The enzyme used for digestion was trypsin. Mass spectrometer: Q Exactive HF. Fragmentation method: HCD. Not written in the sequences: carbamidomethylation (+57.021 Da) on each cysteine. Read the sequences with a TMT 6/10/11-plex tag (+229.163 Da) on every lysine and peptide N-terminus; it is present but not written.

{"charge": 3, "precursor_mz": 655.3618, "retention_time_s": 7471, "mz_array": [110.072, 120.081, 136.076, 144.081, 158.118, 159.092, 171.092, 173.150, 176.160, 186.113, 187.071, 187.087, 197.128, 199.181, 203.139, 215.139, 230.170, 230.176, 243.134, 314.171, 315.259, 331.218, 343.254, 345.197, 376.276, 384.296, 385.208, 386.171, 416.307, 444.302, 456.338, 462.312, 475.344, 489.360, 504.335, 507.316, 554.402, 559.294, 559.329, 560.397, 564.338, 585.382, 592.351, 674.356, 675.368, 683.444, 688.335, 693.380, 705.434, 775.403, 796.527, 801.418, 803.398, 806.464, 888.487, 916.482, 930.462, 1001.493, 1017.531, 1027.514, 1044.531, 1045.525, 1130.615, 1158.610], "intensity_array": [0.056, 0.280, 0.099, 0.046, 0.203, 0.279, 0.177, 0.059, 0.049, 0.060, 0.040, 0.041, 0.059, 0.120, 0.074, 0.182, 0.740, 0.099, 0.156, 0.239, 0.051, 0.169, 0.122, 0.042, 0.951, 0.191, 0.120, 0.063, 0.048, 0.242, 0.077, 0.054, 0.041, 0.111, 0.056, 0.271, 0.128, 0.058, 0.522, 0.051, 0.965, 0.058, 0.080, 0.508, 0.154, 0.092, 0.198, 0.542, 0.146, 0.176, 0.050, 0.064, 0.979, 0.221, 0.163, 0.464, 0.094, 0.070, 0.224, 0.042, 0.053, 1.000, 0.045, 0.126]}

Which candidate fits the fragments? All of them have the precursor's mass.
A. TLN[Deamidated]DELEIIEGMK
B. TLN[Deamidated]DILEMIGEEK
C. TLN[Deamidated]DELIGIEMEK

A, peptide TLN[Deamidated]DELEIIEGMK.

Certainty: confident
Explained peaks: 187.071 -> int EG, 215.139 -> int EL-CO, 230.170 -> intact tag, 243.134 -> int EL, 331.218 -> b1, 376.276 -> y1, 416.307 -> a2, 444.302 -> b2, 507.316 -> y2, 559.329 -> b3, 564.338 -> y3, 674.356 -> b4, 675.368 -> y4-H2O, 693.380 -> y4, 775.403 -> a5, 803.398 -> b5, 806.464 -> y5, 888.487 -> a6, 916.482 -> b6, 1017.531 -> a7, 1027.514 -> b7-H2O, 1045.525 -> b7, 1130.615 -> a8, 1158.610 -> b8